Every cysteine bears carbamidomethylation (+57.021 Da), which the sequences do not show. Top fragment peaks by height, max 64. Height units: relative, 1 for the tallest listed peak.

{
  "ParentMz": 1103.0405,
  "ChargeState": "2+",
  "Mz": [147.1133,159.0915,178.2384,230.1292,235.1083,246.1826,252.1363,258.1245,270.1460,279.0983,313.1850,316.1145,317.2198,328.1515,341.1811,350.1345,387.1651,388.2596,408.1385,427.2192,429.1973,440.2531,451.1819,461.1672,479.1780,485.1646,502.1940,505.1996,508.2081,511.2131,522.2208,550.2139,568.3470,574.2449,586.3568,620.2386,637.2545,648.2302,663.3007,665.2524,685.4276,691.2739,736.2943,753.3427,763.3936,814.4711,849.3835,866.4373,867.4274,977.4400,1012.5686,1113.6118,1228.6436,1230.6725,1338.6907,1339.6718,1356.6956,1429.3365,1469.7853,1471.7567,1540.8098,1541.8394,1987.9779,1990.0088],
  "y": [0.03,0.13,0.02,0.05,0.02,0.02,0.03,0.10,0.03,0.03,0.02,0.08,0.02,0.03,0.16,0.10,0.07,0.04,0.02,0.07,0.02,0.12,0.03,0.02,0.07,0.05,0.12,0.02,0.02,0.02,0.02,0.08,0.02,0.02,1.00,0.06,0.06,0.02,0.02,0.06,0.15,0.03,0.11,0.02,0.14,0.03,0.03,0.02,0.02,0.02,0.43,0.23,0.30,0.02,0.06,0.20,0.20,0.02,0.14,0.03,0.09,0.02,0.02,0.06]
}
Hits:
  WAEDYALQDTPTEVPTAAVK (almost certain, 99%)
Chemical formula: C99H149N23O34; Mass error: +1.2 ppm; Intensity explained: 84%; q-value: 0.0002; Protein: Epoxide hydrolase (LOC113498265, A0A7E5W0G2); Stretches of unproven order: W1-A2, P11-T12, P15-T16
Peak identities:
- 586.3568: y6
- 1012.5686: y10
- 1228.6436: y12
- 1113.6118: y11
- 1339.6718: y13-NH3
- 1356.6956: y13
- 341.1811: internal PTAA
- 685.4276: y7
- 1469.7853: y14
- 159.0915: imm W
- 440.2531: internal PTAAV
- 502.1940: b4
- 736.2943: b6
- 258.1245: b2
- 350.1345: internal DYA
- 1540.8098: y15
- 316.1145: internal AED
- 479.1780: internal AEDY
- 427.2192: internal PTEV
- 387.1651: b3
- 665.2524: b5
- 1338.6907: y13-H2O
- 230.1292: a2
- 388.2596: y4
- 328.1515: internal PTE
- 814.4711: y8
- 270.1460: internal PTA
- 849.3835: b7
- 252.1363: internal PTA-H2O
- 279.0983: internal DY
- 147.1133: y1
- 246.1826: y2
- 977.4400: b8
- 429.1973: internal TPTE
- 568.3470: y6-H2O
- 235.1083: internal YA
- 313.1850: internal ALQ
- 408.1385: internal EDY
- 317.2198: y3

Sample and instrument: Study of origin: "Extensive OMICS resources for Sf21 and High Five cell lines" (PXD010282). Species listed for the study: Spodoptera frugiperda and Trichoplusia ni. The sample: strain: High Five; material: cells; extract: tryptic peptides, high pH reversed-phase prefractionated; method: MaxQuant Andromeda peak list, HCD FTMS. The proteins underwent trypsin digestion. Note that fragments of known charge are reported as if singly charged.